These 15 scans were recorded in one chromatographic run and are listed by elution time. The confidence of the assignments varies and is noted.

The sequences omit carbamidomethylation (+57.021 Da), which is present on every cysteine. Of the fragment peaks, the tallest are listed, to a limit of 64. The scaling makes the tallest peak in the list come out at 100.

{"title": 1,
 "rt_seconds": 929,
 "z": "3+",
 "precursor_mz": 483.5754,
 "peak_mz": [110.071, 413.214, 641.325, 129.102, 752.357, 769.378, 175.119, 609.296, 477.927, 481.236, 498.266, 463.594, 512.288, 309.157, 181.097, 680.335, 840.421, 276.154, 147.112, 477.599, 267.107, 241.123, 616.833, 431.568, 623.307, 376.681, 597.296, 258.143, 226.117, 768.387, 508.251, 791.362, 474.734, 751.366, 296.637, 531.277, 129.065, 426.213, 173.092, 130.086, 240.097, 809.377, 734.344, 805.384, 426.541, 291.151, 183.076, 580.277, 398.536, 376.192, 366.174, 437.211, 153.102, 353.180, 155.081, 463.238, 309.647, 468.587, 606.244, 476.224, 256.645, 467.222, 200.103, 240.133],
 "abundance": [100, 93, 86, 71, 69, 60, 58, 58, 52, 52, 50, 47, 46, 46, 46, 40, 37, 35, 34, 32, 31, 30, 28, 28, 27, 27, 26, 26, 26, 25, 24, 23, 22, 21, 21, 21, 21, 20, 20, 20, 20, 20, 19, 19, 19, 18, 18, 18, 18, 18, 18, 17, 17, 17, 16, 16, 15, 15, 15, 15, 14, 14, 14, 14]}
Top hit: TAT(-h2o)PQQAQEVHEK (confidence 70%) / T(-h2o)ATPQQAQEVHEK (confidence 20%)
Interpreted peaks under the best match: 147.112 = y1+; 276.154 = y2+; 413.214 = y3+; 512.288 = y4+; 256.645 = y4++; 641.325 = y5+; 769.378 = y6+; 840.421 = y7+; 597.296 = y10++; 398.536 = y10+++; 426.213 = y11+++; 173.092 = b2+; 353.180 = b4+; 481.236 = b5+; 609.296 = b6+; 680.335 = b7+; 129.102 = y1-H2O+; 130.086 = y1-NH3+; 258.143 = y2-H2O+; 623.307 = y5-H2O+; 751.366 = y6-H2O+; 752.357 = y6-NH3+; 376.192 = y6-H2O++; 376.681 = y6-NH3++; 476.224 = y8-NH3++; 155.081 = b2-H2O+; 791.362 = b8-NH3+; 153.102 = T(-h2o)P-CO internal; 181.097 = T(-h2o)P internal; 200.103 = QA internal; 226.117 = PQ internal; 267.107 = HE internal; 309.157 = T(-h2o)PQ internal; 366.174 = EVH internal; 437.211 = T(-h2o)PQQ internal; 110.071 = immonium H

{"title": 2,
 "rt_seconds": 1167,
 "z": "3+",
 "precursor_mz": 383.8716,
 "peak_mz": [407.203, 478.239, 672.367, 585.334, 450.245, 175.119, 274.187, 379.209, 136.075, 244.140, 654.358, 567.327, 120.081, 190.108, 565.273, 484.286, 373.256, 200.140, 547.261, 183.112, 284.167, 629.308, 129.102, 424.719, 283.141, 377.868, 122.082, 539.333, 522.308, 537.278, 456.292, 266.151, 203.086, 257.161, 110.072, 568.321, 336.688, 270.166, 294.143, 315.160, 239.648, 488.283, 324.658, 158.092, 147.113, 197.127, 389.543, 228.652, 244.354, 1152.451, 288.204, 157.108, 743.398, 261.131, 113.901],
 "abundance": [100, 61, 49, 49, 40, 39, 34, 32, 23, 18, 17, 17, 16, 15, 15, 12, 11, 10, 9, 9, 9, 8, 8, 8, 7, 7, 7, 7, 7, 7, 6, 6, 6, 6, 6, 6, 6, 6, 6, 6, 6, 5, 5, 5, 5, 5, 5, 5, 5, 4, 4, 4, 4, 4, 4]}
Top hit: RSYASET(-h2o)VVR (confidence 85%)
Precursor error: -0.7 ppm | Intensity explained: 76% | Organism: Mus musculus | Order taken from the database: R1-S2
Interpreted peaks: 175.119 = y1+; 274.187 = y2+; 373.256 = y3+; 456.292 = y4+; 228.652 = y4++; 585.334 = y5+; 672.367 = y6+; 336.688 = y6++; 743.398 = y7+; 244.140 = b2+; 407.203 = b3+; 478.239 = b4+; 565.273 = b5+; 283.141 = b5++; 157.108 = y1-H2O+; 158.092 = y1-NH3+; 257.161 = y2-NH3+; 567.327 = y5-H2O+; 284.167 = y5-H2O++; 654.358 = y6-H2O+; 547.261 = b5-H2O+; 379.209 = a3+; 450.245 = a4+; 537.278 = a5+; 377.868 = parent-H2O+++; 183.112 = T(-h2o)V internal; 136.075 = immonium Y

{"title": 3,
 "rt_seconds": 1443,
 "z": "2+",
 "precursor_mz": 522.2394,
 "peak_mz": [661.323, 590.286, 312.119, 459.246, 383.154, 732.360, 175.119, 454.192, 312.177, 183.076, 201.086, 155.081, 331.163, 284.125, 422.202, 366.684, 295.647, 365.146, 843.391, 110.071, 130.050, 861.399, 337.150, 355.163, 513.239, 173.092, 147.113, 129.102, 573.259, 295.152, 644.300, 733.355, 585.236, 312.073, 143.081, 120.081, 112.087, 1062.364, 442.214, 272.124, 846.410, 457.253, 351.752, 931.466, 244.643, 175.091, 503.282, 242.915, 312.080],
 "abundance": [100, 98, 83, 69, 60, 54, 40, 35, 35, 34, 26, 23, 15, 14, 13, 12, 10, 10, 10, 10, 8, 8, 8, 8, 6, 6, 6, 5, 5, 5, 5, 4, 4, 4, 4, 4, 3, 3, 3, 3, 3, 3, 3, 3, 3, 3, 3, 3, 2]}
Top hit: EAE(-h2o)AAMFHR (confidence 90%)
Precursor error: -1.2 ppm | Intensity explained: 89% | Order taken from the database: E1-A2
Interpreted peaks: 175.119 = y1+; 312.177 = y2+; 459.246 = y3+; 590.286 = y4+; 295.647 = y4++; 661.323 = y5+; 331.163 = y5++; 732.360 = y6+; 366.684 = y6++; 843.391 = y7+; 422.202 = y7++; 201.086 = b2+; 312.119 = b3+; 383.154 = b4+; 454.192 = b5+; 585.236 = b6+; 295.152 = y2-NH3+; 442.214 = y3-NH3+; 573.259 = y4-NH3+; 644.300 = y5-NH3+; 183.076 = b2-H2O+; 365.146 = b4-H2O+; 173.092 = a2+; 284.125 = a3+; 355.163 = a4+; 513.239 = parent-H2O++; 143.081 = AA internal; 110.071 = immonium H; 112.087 = immonium R-NH3; 120.081 = immonium F

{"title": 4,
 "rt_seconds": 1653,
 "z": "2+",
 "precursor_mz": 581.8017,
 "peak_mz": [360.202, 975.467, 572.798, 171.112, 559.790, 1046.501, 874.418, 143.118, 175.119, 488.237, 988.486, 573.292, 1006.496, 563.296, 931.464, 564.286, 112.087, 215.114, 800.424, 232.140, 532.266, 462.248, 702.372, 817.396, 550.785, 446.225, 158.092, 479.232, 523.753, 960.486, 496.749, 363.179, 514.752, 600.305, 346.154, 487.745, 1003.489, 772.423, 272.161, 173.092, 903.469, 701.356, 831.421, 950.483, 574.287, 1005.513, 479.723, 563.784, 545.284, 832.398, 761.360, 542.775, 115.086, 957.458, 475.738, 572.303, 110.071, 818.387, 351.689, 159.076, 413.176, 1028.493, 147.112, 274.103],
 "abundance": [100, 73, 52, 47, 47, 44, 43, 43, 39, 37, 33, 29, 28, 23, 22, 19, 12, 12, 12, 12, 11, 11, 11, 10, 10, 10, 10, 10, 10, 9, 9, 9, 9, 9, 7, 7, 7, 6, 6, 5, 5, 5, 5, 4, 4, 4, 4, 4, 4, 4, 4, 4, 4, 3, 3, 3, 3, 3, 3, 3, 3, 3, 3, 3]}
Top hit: VATGDRTVMGR (confidence 99%)
Precursor error: -3.1 ppm | Intensity explained: 80% | Specificity: one end was not made by the enzyme | Order taken from the database: G4-D5
Interpreted peaks: 175.119 = y1+; 232.140 = y2+; 363.179 = y3+; 462.248 = y4+; 563.296 = y5+; 360.202 = y6++; 446.225 = y8++; 496.749 = y9++; 532.266 = y10++; 171.112 = b2+; 272.161 = b3+; 600.305 = b6+; 701.356 = b7+; 800.424 = b8+; 931.464 = b9+; 988.486 = b10+; 158.092 = y1-NH3+; 215.114 = y2-NH3+; 346.154 = y3-NH3+; 545.284 = y5-H2O+; 702.372 = y6-NH3+; 351.689 = y6-NH3++; 817.396 = y7-NH3+; 874.418 = y8-NH3+; 975.467 = y9-NH3+; 487.745 = y9-H2O++; 488.237 = y9-NH3++; 1046.501 = y10-NH3+; 523.753 = y10-NH3++; 143.118 = a2+; 903.469 = a9+; 960.486 = a10+; 572.798 = parent-H2O++; 573.292 = parent-NH3++; 159.076 = TG internal; 173.092 = AT internal; 274.103 = TGD internal; 112.087 = immonium R-NH3

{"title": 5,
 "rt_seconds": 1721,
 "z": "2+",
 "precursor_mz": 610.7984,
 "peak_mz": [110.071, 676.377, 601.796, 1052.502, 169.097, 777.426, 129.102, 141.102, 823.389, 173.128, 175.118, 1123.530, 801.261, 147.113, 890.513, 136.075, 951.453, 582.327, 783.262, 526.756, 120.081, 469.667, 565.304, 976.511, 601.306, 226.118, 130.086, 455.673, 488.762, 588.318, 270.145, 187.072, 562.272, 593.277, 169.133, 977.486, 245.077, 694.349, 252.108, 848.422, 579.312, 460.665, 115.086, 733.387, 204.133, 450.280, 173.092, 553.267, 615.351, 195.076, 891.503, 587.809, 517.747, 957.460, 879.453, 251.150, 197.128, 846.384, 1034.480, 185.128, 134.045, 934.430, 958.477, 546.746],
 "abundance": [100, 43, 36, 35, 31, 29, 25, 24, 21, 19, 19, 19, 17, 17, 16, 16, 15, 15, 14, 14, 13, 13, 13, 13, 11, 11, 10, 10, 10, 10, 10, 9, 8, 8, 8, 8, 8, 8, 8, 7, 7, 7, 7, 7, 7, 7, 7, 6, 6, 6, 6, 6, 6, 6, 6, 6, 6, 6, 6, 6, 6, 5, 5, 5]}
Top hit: PATQEEDRFK (confidence 99%)
Precursor error: -0.9 ppm | Intensity explained: 38% | Organism: Mus musculus | Specificity: one end was not made by the enzyme | Order taken from the database: R8-F9
Interpreted peaks: 147.113 = y1+; 450.280 = y3+; 565.304 = y4+; 694.349 = y5+; 823.389 = y6+; 951.453 = y7+; 1052.502 = y8+; 526.756 = y8++; 1123.530 = y9+; 562.272 = y9++; 169.097 = b2+; 270.145 = b3+; 129.102 = y1-H2O+; 130.086 = y1-NH3+; 934.430 = y7-NH3+; 1034.480 = y8-H2O+; 517.747 = y8-H2O++; 553.267 = y9-H2O++; 141.102 = a2+; 601.796 = parent-H2O++; 120.081 = immonium F

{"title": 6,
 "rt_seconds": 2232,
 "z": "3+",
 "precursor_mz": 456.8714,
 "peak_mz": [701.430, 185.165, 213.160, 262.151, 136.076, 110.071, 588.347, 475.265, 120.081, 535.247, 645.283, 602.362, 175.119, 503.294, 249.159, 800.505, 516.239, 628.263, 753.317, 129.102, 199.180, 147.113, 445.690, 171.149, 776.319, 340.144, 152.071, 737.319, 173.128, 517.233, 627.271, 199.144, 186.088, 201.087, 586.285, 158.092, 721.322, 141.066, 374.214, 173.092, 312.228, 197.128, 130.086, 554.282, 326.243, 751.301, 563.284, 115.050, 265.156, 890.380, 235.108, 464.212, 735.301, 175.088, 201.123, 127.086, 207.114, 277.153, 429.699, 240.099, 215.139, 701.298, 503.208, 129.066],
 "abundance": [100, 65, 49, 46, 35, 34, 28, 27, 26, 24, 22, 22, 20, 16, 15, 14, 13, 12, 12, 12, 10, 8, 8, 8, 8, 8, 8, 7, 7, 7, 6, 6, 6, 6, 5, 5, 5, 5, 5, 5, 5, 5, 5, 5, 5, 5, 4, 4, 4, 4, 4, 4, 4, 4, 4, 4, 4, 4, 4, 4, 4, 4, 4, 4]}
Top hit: IYAMHW(diox)GTDSR (confidence 90%)
Precursor error: -0.3 ppm | Intensity explained: 29% | Order taken from the database: A3-M4, G7-D9
Interpreted peaks: 175.119 = y1+; 262.151 = y2+; 535.247 = y5+; 753.317 = y6+; 890.380 = y7+; 445.690 = y7++; 628.263 = y10++; 277.153 = b2+; 158.092 = y1-NH3+; 517.233 = y5-H2O+; 735.301 = y6-H2O+; 249.159 = a2+; 340.144 = AMH internal; 503.208 = YAMH internal; 110.071 = immonium H; 136.076 = immonium Y

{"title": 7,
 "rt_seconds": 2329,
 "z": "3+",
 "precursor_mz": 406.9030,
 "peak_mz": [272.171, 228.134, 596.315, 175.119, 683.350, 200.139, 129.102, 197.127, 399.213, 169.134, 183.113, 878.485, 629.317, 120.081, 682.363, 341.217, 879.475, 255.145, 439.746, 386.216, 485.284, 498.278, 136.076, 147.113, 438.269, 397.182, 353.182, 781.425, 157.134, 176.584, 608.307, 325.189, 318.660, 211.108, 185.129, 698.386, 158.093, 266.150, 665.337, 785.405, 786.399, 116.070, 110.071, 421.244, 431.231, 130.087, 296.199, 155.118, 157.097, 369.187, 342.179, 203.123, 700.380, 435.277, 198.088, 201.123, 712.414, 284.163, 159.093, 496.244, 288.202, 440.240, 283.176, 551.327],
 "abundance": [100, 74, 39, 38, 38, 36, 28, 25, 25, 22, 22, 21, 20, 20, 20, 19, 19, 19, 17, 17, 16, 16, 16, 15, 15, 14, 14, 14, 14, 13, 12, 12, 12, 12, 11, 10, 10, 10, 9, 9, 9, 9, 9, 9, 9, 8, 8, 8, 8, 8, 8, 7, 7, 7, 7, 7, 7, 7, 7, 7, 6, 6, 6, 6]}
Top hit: LNIPVS(-h2o)QVNPR (confidence 90%)
Precursor error: -0.7 ppm | Intensity explained: 55% | Order taken from the database: L1-N2, S6-Q7
Interpreted peaks: 175.119 = y1+; 272.171 = y2+; 386.216 = y3+; 485.284 = y4+; 682.363 = y6+; 781.425 = y7+; 878.485 = y8+; 439.746 = y8++; 228.134 = b2+; 341.217 = b3+; 438.269 = b4+; 158.093 = y1-NH3+; 255.145 = y2-NH3+; 369.187 = y3-NH3+; 596.315 = y5-NH3+; 665.337 = y6-NH3+; 431.231 = y8-NH3++; 211.108 = b2-NH3+; 421.244 = b4-NH3+; 200.139 = a2+; 169.134 = PV-CO internal; 197.127 = PV internal; 198.088 = S(-h2o)Q internal; 266.150 = PVS(-h2o) internal; 325.189 = NIP internal; 342.179 = QVN internal

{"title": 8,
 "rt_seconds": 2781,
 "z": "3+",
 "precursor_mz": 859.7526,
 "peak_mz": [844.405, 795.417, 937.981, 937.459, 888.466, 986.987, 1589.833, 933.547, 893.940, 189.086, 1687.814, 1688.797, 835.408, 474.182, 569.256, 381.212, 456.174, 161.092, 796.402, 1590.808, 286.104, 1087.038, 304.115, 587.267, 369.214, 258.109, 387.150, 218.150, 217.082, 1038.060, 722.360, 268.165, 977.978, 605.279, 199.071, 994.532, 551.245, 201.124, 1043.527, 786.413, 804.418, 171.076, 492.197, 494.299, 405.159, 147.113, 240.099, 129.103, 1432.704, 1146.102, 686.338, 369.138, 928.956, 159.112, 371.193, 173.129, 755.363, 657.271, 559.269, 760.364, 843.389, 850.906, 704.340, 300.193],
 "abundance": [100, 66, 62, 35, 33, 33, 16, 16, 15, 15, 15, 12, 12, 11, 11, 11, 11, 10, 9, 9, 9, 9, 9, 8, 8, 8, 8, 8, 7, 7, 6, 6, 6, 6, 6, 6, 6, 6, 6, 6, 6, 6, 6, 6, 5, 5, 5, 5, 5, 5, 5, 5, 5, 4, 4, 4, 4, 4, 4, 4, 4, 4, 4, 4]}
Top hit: TSSESIVSVPASSTSGS(ph)PSRVIYAK (confidence 65%) / TSSESIVSVPASSTS(ph)GSPSRVIYAK (confidence 15%) / TSSESIVSVPASS(ph)TSGSPSRVIYAK (confidence 10%) / TSSESIVSVPASST(ph)SGSPSRVIYAK (confidence 5%)
Organism: Mus musculus
Interpreted peaks under the best match: 147.113 = y1+; 218.150 = y2+; 381.212 = y3+; 494.299 = y4+; 933.547 = y8+; 1432.704 = y13+; 760.364 = y14++; 1687.814 = y16+; 844.405 = y16++; 893.940 = y17++; 937.459 = y18++; 986.987 = y19++; 1043.527 = y20++; 1087.038 = y21++; 189.086 = b2+; 405.159 = b4+; 492.197 = b5+; 605.279 = b6+; 704.340 = b7+; 129.103 = y1-H2O+; 201.124 = y2-NH3+; 1589.833 = y16-H3PO4+; 795.417 = y16-H3PO4++; 835.408 = y16-H2O++; 888.466 = y18-H3PO4++; 928.956 = y18-NH3++; 977.978 = y19-H2O++; 994.532 = y20-H3PO4++; 1038.060 = y21-H3PO4++; 1146.102 = y23-H3PO4++; 171.076 = b2-H2O+; 258.109 = b3-H2O+; 387.150 = b4-H2O+; 474.182 = b5-H2O+; 587.267 = b6-H2O+; 686.338 = b7-H2O+; 161.092 = a2+; 199.071 = SE-H2O internal; 217.082 = SE internal; 268.165 = VPA internal; 286.104 = SSE-H2O internal; 300.193 = SIV internal; 304.115 = SSE internal

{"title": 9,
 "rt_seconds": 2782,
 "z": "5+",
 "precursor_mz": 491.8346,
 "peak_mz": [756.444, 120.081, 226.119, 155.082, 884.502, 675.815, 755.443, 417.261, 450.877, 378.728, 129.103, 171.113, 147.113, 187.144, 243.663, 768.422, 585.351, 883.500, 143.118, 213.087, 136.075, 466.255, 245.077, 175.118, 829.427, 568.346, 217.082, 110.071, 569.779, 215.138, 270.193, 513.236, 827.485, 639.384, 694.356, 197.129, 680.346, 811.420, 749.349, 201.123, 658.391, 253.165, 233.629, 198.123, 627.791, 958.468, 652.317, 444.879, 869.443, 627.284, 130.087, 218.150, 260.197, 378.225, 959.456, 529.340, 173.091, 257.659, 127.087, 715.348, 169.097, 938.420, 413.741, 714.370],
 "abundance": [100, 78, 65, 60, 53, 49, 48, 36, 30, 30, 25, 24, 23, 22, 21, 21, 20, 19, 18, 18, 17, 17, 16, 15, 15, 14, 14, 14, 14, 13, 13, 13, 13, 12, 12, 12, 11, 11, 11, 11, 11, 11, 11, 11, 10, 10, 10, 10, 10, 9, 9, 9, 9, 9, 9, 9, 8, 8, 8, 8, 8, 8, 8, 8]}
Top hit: LRFPAEDEFPDLSSHNNHMAK (confidence 80%) / LRFPAEDEFPDLSAHNNHM(ox)AK (confidence 5%)
Interpreted peaks under the best match: 147.113 = y1+; 218.150 = y2+; 938.420 = y8+; 513.236 = y9++; 569.779 = y10++; 627.284 = y11++; 675.815 = y12++; 450.877 = y12+++; 749.349 = y13++; 270.193 = b2+; 417.261 = b3+; 257.659 = b4++; 585.351 = b5+; 829.427 = b7+; 958.468 = b8+; 129.103 = y1-H2O+; 130.087 = y1-NH3+; 201.123 = y2-NH3+; 253.165 = b2-NH3+; 127.087 = b2-NH3++; 811.420 = b7-H2O+; 110.071 = immonium H; 120.081 = immonium F; 627.791 = y11++ 13C

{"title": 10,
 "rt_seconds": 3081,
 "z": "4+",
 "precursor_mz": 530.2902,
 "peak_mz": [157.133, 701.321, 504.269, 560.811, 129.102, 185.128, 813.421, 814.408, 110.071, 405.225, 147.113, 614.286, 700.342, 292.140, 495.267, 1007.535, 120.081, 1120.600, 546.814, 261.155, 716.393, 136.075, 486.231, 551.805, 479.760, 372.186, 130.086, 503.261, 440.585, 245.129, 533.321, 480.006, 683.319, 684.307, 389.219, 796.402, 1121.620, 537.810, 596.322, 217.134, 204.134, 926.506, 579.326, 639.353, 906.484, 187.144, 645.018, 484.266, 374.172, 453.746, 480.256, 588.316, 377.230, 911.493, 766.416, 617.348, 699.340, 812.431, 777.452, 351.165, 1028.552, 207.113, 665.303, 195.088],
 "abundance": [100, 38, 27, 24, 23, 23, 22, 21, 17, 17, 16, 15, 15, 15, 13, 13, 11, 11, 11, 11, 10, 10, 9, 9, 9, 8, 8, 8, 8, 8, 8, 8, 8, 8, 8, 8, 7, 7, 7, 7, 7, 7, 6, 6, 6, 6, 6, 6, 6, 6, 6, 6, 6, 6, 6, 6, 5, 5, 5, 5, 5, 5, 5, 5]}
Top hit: no peptide assigned

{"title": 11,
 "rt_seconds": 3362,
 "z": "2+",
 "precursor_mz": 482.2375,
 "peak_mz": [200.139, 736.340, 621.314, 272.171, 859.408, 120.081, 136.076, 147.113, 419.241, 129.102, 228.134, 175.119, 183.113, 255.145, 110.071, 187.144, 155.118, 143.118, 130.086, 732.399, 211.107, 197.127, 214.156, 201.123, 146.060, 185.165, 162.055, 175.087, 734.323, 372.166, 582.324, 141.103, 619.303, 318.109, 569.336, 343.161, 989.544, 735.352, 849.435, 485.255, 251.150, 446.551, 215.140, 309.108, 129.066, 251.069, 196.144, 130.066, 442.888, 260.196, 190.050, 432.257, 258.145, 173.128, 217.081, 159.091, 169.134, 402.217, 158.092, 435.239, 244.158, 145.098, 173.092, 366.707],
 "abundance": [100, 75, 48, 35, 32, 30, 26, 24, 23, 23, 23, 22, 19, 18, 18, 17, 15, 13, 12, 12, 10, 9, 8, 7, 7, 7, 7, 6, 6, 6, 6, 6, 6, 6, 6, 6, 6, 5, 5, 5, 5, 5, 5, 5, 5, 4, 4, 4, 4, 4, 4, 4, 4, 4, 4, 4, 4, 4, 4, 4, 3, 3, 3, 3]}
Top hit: NLDW(ox)FPR (confidence 75%)
Interpreted peaks: 175.119 = y1+; 272.171 = y2+; 419.241 = y3+; 621.314 = y4+; 736.340 = y5+; 228.134 = b2+; 343.161 = b3+; 158.092 = y1-NH3+; 255.145 = y2-NH3+; 402.217 = y3-NH3+; 211.107 = b2-NH3+; 200.139 = a2+; 318.109 = DW(ox) internal; 120.081 = immonium F; 159.091 = immonium W

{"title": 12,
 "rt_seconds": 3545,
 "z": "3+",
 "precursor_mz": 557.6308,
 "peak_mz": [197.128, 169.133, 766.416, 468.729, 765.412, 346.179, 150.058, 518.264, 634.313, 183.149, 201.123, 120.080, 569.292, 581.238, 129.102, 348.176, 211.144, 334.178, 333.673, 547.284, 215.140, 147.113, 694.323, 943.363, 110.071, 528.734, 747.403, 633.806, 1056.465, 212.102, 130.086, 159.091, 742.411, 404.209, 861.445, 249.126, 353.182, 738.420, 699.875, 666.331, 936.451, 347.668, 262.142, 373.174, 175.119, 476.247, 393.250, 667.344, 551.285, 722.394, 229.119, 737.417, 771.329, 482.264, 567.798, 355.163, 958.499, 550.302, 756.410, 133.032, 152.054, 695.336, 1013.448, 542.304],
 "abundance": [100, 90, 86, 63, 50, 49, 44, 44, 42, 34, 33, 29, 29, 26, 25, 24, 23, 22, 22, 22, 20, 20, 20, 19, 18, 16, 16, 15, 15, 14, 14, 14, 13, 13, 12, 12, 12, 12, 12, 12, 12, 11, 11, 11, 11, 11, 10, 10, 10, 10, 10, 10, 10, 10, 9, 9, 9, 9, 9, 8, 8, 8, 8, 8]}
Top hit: EIQVELPNLSATEAR at M+1 (confidence 90%)
Intensity explained: 12% | Organism: Mus musculus | Order taken from the database: E1-L6, T12-A14
Interpreted peaks: 175.119 = y1+; 476.247 = y4+; 547.284 = y5+; 634.313 = y6+; 747.403 = y7+; 861.445 = y8+; 958.499 = y9+; 353.182 = b3-H2O+; 215.140 = a2+; 551.285 = parent-H2O+++

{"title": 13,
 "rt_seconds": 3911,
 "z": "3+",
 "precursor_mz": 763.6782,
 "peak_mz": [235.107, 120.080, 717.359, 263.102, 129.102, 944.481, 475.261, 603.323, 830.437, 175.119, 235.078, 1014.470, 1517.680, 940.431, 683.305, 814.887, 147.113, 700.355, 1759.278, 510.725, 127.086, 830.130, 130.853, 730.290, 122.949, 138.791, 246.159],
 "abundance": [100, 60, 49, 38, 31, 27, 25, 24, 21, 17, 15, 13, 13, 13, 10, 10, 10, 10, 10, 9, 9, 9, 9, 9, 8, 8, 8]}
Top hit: DFFSM(ox)KPEW(diox)ENLNQSNVR (confidence 80%)
Interpreted peaks: 175.119 = y1+; 475.261 = y4+; 603.323 = y5+; 717.359 = y6+; 830.437 = y7+; 944.481 = y8+; 1517.680 = y12+; 940.431 = y15++; 263.102 = b2+; 730.290 = b11++; 814.887 = y13-NH3++; 235.107 = a2+; 120.080 = immonium F

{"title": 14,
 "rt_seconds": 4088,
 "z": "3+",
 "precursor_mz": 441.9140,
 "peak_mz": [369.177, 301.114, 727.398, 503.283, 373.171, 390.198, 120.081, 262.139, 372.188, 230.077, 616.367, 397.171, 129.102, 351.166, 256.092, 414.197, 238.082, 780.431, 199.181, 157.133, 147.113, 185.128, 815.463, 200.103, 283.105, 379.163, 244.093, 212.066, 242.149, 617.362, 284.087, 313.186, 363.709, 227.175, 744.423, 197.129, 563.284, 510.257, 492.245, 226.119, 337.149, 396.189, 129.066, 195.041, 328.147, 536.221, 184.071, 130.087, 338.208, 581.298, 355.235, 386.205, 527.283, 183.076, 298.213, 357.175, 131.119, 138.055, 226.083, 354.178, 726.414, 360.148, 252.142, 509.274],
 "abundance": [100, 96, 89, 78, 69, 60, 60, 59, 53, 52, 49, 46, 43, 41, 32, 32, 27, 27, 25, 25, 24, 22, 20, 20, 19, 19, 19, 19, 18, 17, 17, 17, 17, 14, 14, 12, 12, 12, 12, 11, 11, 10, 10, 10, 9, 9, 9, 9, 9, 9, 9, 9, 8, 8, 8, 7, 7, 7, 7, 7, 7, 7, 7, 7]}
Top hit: no reliable match

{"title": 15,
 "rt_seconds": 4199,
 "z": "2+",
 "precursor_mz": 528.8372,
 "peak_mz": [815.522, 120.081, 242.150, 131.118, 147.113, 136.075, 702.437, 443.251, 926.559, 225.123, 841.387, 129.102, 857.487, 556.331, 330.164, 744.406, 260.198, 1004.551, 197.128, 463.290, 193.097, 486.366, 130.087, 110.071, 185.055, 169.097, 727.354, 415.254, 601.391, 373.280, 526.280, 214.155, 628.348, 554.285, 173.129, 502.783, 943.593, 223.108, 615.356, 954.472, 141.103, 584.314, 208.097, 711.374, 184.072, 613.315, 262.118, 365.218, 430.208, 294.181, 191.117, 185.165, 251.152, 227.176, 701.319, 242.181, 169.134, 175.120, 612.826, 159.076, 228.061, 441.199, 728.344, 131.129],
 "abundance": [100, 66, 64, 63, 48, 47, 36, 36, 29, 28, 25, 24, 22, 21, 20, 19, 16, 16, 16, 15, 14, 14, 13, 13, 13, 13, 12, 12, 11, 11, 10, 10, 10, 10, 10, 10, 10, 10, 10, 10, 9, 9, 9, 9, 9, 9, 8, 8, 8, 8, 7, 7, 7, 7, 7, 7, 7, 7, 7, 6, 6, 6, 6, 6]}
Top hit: LQLTDLLIK (confidence 99%)
Precursor error: +0.8 ppm | Intensity explained: 43% | Order taken from the database: L1-Q2
Interpreted peaks: 147.113 = y1+; 260.198 = y2+; 373.280 = y3+; 486.366 = y4+; 601.391 = y5+; 702.437 = y6+; 815.522 = y7+; 242.150 = b2+; 129.102 = y1-H2O+; 130.087 = y1-NH3+; 926.559 = y8-NH3+; 463.290 = y8-H2O++; 225.123 = b2-NH3+; 554.285 = b5-NH3+; 214.155 = a2+; 330.164 = LTD internal; 443.251 = LTDL internal

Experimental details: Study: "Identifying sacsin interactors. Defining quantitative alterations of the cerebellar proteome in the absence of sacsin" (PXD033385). Organisms in this study: Homo sapiens and Mus musculus. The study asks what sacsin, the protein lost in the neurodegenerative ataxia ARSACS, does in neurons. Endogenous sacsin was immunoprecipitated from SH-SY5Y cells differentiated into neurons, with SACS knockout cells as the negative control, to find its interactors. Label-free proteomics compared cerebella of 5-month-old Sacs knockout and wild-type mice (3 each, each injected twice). Sample conditions: strain: C57BL/6; material: cerebellum; genotype: Sacs knockout; extract: whole tissue lysate (8 M urea); method: Orbitrap Exploris 480. Proteins were cut into peptides with trypsin. Fragmented using HCD.